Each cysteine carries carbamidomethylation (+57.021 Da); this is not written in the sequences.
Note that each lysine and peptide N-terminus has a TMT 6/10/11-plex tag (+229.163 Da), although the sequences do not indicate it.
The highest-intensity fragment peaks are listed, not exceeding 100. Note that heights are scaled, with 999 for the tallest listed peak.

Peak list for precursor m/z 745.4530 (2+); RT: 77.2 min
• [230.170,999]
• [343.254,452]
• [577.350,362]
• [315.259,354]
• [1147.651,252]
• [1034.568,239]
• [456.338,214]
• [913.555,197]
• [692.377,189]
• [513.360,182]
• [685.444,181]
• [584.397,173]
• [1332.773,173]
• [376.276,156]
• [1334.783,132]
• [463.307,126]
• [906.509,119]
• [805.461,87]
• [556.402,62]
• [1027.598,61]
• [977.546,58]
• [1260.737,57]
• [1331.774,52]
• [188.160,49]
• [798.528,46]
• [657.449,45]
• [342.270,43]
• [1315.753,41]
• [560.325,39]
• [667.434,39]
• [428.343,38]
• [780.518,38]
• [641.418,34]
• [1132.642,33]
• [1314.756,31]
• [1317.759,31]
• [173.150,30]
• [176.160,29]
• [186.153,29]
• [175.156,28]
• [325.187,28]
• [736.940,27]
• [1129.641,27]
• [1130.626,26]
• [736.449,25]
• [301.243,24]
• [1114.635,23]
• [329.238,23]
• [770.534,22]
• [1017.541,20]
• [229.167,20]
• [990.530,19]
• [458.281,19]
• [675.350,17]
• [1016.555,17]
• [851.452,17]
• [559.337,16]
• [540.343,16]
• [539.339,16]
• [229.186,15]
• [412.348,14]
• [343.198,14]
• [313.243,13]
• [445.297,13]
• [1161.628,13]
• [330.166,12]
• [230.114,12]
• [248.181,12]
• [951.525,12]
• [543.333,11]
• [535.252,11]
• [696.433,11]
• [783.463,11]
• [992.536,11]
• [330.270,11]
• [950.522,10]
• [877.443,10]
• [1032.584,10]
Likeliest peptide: ILGATIDNSK - 0.99
Modified residues: only the fixed ones; Calculated monoisotopic mass: 1488.8917 Da; Error: -0.2 ppm; Matched intensity: 81%; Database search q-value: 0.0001; Taxon: Mus musculus; Residues the ladder does not order: none
Annotation: 230.170 = tag ion; 343.254 = b1; 577.350 = y3; 315.259 = a1; 1147.651 = y9; 1034.568 = y8; 456.338 = b2; 913.555 = b7; 692.377 = y4; 513.360 = b3; 685.444 = b5; 584.397 = b4; 376.276 = y1; 463.307 = y2; 906.509 = y6; 805.461 = y5; 556.402 = a4; 1027.598 = b8; 977.546 = y7; 798.528 = b6; 657.449 = a5; 560.325 = y3-NH3; 667.434 = b5-H2O; 428.343 = a2; 780.518 = b6-H2O; 736.940 = parent-NH3++; 1129.641 = y9-H2O; 1130.626 = y9-NH3; 736.449 = parent-H2O++; 1114.635 = b9; 770.534 = a6; 1017.541 = y8-NH3; 675.350 = y4-NH3; 1016.555 = y8-H2O; 559.337 = y3-H2O; 343.198 = int LGAT; 445.297 = y2-H2O; 330.166 = int TID; 230.114 = int GAT

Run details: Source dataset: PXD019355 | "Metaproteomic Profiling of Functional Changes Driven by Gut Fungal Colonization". Sample origin: Mus musculus. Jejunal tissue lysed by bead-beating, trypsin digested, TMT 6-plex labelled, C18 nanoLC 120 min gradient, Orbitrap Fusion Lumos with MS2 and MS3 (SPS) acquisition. Conditions of this sample: material: jejunal tissue. Digestion enzyme: trypsin. MS2 spectra: HCD, acquired on Orbitrap Fusion Lumos.